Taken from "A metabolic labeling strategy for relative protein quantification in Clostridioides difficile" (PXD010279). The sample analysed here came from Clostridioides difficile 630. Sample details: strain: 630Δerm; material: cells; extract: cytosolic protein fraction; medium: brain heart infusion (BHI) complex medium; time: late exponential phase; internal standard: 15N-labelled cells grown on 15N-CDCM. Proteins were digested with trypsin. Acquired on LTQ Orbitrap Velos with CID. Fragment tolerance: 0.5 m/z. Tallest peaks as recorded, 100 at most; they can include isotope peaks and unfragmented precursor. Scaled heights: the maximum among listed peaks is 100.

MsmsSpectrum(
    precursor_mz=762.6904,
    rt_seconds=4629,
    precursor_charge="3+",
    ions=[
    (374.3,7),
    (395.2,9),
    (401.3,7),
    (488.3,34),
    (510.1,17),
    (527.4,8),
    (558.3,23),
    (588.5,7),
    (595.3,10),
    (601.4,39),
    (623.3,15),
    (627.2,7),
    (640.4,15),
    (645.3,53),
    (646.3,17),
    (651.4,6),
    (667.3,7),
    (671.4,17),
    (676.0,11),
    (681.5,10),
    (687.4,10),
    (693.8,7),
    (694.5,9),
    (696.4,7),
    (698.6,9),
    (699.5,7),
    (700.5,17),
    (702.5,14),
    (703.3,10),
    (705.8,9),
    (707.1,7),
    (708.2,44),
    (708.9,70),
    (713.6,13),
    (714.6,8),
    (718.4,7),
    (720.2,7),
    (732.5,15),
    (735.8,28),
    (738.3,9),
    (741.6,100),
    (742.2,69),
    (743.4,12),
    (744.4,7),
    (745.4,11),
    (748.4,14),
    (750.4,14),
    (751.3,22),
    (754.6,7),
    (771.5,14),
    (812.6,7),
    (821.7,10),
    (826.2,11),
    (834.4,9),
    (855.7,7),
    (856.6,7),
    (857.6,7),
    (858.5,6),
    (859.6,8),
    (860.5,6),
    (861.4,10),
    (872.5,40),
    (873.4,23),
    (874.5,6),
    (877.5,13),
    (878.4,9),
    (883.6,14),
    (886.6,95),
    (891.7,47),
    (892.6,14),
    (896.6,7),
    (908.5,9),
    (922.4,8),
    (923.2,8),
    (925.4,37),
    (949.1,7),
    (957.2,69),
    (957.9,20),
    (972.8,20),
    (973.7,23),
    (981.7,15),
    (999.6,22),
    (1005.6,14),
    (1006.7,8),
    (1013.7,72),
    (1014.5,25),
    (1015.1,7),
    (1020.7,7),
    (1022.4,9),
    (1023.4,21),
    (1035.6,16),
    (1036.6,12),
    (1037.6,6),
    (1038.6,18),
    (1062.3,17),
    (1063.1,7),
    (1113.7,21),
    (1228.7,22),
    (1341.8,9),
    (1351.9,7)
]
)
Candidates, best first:
* YPLMNEIKDM(+15.99)YLNSYYGR - 90%
* YPLM(+15.99)NEIKDMYLNSYYGR - 10%
Positional isomers that this scan does not fully resolve.
Mods: oxidation on M10
Molecular formula: C103H152N24O31S2
Calculated mass: 2285.0497 Da
Error: -0.1 ppm
Intensity explained: 29%
Protein match: Aldehyde-alcohol dehydrogenase (adhE1, Q184F6)
Protein's organism: Clostridioides difficile
Measured neutral mass: 2285.049 Da
Explained peaks under the best match:
1013.7,y16^2
957.2,y15^2
645.3,y5
891.7,y14^2
708.2,b11^2
872.5,y7
558.3,y4
873.4,y7 iso1
646.3,y5 iso1
1062.3,y17^2
1035.6,y8
748.4,b6
713.6,y11^2
1036.6,y8 iso1
861.4,b7
821.7,b13^2
395.2,y3
834.4,y13^2
374.3,b3
812.6,b13-18^2